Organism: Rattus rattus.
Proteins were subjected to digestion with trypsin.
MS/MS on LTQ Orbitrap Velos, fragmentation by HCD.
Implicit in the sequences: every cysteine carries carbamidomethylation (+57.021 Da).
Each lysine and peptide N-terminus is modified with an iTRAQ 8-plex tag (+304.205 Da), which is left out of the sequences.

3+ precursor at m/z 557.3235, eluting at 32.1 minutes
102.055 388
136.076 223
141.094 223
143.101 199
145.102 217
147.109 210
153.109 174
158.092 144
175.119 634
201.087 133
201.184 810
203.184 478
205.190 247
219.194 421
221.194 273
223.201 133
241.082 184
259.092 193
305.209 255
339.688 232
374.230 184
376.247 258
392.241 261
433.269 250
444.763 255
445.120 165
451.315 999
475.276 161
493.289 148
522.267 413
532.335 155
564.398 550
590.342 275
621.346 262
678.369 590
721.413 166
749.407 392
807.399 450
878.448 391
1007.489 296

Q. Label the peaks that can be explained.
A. y1 451.32 | y2 564.40 | b1 392.24 | b2 493.29 | b3 621.35 | b4 678.37 | b5 749.41 | b6 878.45 | b7 1007.49 | b2-H2O 475.28 | a5 721.41 | immonium E 102.06 | intact tag 305.21

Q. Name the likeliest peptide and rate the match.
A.
  STQGAEEVLK, confident

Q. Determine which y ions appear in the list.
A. y1 and y2.

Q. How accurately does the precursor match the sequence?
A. The error is -1.3 ppm, given a calculated m/z of 557.3242.

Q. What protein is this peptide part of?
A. Plectin (Plec, P30427, Rattus norvegicus), residues 1237 to 1246; it is shared, with other genes numbering 1.

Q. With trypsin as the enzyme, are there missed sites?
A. The peptide contains none.